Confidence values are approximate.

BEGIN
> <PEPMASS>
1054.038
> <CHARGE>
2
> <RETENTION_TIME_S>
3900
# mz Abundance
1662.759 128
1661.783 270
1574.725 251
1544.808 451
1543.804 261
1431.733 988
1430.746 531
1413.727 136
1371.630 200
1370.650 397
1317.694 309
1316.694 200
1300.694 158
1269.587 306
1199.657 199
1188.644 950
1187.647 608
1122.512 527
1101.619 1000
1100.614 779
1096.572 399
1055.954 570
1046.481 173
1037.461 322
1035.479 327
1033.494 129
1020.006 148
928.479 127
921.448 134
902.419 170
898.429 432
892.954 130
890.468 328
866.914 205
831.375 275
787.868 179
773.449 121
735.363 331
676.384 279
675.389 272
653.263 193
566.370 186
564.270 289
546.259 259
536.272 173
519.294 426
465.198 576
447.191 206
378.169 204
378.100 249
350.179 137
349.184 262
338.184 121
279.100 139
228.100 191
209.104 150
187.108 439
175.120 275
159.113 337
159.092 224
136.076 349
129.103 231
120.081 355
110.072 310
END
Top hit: SVYDVINESPISQGVGLSSR (0.99)
Elemental formula: C90H147N25O33
Monoisotopic mass: 2106.0593 Da
Source protein: Threonine dehydratase, mitochondrial (ILV1, P00927)
Termini: one end was not made by the enzyme
Residues whose order the peaks leave open: S1-V2, P10-I11, S12-Q13, G14-V15, G16-L17
What each peak is:
175.120,y1
349.184,y3
519.294,y5
675.389,y7
890.468,y9
1100.614,y11
1187.647,y12
1316.694,y13
1430.746,y14
1543.804,y15
187.108,b2
350.179,b3
465.198,b4
564.270,b5
1413.727,y14-NH3
447.191,b4-H2O
546.259,b5-H2O
902.419,b8-H2O
159.113,a2
536.272,a5
378.169,int(VYD)
136.076,Imm-Y
1101.619,y11 isotope
1317.694,y13 isotope
1544.808,y15 isotope

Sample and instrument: Material from Saccharomyces cerevisiae was analysed. Conditions of this sample: material: mitochondria; method: Orbitrap Exploris 480, DDA positive mode. Protease: trypsin.